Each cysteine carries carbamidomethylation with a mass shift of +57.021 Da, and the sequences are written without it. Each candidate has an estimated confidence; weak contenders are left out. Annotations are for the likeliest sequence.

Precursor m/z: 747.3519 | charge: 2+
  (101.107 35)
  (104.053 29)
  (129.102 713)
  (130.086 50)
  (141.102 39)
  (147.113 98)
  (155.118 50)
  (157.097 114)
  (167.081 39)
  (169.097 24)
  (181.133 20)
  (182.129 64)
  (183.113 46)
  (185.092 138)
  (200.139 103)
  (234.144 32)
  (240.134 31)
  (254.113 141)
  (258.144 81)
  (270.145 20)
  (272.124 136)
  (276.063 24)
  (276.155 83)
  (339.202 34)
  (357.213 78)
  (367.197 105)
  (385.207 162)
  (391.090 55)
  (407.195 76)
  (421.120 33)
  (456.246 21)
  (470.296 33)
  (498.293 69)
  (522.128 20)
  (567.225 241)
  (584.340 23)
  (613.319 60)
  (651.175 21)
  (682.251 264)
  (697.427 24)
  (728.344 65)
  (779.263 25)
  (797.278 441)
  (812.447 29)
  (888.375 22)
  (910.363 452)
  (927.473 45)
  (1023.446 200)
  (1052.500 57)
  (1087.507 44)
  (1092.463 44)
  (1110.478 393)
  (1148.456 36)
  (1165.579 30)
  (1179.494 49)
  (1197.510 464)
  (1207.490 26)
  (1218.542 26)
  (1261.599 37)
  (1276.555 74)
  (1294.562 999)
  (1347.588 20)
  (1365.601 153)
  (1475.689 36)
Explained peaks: 1294.562 y11, 129.102 y1-H2O, 1197.510 y10, 910.363 y7, 797.278 y6, 1110.478 y9, 682.251 y5, 567.225 y4, 1023.446 y8, 385.207 int. PSSL, 1365.601 y12, 254.113 int. PSS-H2O, 185.092 int. PS, 272.124 int. PSS, 157.097 int. PS-CO, 367.197 b4-NH3, 200.139 b2, 147.113 y1, 276.155 y2, 258.144 y2-H2O, 407.195 y3, 1276.555 y11-H2O, 498.293 int. PSSLI, 182.129 b2-H2O, 613.319 int. PSSLID, 391.090 int. DDC, 130.086 y1-NH3, 1179.494 y10-H2O, 183.113 b2-NH3, 927.473 b9, 1087.507 b10, 1092.463 y9-H2O, 141.102 int. AP-CO, 167.081 int. PS-H2O, 101.107 a1, 421.120 int. CME, 812.447 b8, 104.053 immonium M, 1218.542 b11, 779.263 y6-H2O, 697.427 b7, 276.063 int. DC, 169.097 int. AP, 584.340 b6, 1347.588 b12, 522.128 int. DDCM
Candidate peptides:
1. KAPSSLIDDCMEK (confidence 0.99)
Modifications: only the fixed ones; Formula: C61H104N16O23S2; Precursor mass error: -0.6 ppm; Matched intensity: 91%; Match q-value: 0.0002

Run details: Protease used: trypsin. Mass spectrometer used: Orbitrap Fusion Lumos.